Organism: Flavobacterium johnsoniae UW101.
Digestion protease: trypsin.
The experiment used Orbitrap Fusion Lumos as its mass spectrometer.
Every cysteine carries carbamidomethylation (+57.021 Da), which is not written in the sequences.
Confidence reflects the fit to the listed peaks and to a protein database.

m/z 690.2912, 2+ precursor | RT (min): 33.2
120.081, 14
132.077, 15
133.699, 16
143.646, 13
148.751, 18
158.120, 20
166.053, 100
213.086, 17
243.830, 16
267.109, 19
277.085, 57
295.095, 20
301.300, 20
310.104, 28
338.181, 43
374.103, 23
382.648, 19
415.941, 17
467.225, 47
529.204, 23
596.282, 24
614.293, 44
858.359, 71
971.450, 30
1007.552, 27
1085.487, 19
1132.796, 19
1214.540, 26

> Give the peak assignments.
166.053 (y_1 +M(+15.99)) | 295.095 (y_2 +E) | 338.181 (b_3 +SLH) | 467.225 (b_4 +E) | 614.293 (b_5 +F) | 858.359 (b_7 +N(+0.98)E) | 971.450 (b_8 +L) | 1085.487 (b_9 +N) | 1214.540 (b_10 +E) | 277.085 (y_2-H2O) | 596.282 (b_5-H2O) | 267.109 (internal-HE) | 529.204 (internal-HEFN(+0.98)) | 120.081 (imm(F))

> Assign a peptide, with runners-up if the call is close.
- SLHEFN(+0.98)ELNEM(+15.99) - probable, 95%

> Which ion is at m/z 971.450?
At m/z 971.450 the ion is b_8, which denotes the first 8 residues (SLHEFNEL), charge 1+.

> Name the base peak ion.
m/z 166.053 represents y_1, namely the last residue (M), charge 1+.